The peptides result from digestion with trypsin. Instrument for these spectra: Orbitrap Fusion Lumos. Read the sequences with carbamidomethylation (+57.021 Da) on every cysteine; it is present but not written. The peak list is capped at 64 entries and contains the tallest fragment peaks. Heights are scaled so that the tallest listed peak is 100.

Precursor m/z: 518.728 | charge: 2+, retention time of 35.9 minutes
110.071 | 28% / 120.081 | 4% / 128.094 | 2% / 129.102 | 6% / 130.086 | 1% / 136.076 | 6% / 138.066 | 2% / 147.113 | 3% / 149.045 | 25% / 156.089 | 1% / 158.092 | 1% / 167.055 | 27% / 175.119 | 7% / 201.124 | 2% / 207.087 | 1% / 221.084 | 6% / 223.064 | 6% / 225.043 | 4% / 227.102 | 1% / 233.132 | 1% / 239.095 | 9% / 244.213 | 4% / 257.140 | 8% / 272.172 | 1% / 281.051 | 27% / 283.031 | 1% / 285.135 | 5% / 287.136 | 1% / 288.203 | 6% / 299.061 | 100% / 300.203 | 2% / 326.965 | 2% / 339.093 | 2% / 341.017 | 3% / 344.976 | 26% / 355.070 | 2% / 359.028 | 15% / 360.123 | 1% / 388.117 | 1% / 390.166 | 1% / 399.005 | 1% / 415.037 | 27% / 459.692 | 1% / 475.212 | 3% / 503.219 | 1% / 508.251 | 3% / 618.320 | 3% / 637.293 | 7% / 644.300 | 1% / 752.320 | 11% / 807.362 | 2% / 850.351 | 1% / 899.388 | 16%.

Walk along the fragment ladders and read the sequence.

Charge 2+ and m/z 518.728 put the neutral mass of the precursor at 1035.441 Da.

y ladder, starting at 19.018 for water plus a proton, read from the C-terminus:
y1 175.119: +156.101 = R
y? 508.251: +333.132 = a gap that fits F + W, or M(+15.99) + W (order open)
y? 637.293: +129.042 = E
y? 752.320: +115.027 = D
y? 899.388: +147.068 = F
Remainder from the last y ion to MH+: 137.06 = H

That gives HFDE(333.132 Da)R; these steps do not settle the rest.

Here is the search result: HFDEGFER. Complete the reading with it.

GFE weighs 333.132, for the gap of 333.132.
The peptide's calculated mass is 1035.441 Da.

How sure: almost certain, 99%
Peak annotations: 110.071 [imm(H)], 120.081 [imm(F)], 158.092 [y1-NH3], 175.119 [y1], 257.140 [a2], 285.135 [b2], 287.136 [y2-NH3], 508.251 [y4], 637.293 [y5], 752.320 [y6], 899.388 [y7]